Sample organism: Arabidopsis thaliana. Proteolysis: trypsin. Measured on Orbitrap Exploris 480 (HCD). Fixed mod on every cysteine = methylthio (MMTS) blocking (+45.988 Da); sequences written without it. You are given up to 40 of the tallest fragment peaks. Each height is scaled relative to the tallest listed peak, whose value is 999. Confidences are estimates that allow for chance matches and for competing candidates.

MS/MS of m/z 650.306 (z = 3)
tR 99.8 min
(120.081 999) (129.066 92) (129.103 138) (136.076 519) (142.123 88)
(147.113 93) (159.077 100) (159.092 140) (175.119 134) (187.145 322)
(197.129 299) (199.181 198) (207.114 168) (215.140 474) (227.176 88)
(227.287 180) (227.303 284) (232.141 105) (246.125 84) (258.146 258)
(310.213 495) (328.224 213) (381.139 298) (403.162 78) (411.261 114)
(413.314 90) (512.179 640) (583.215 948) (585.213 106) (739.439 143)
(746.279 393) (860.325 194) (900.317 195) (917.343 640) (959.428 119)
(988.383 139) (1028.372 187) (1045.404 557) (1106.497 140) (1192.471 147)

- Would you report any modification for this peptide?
  None.

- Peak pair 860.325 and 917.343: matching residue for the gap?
  A gap of 57.018 fits glycine (G), residue mass 57.021.

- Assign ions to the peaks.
  175.119: y1 +R
232.141: y2 +G
381.139: y3 +C
512.179: y4 +M
583.215: y5 +A
746.279: y6 +Y
860.325: y7 +N
917.343: y8 +G
988.383: y9 +A
1045.404: y10 +G
1192.471: y11 +F
215.140: b2 +IT
328.224: b3 +I
900.317: y8-NH3
1028.372: y10-NH3
197.129: b2-H2O
310.213: b3-H2O
739.439: b8-H2O
187.145: a2
129.066: int GA
159.077: int TG
199.181: int II-CO
227.176: int II
120.081: F immonium
136.076: Y immonium

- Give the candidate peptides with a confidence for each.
  ITIITGASFGAGNYAMCGR
Reliability: firm, 99%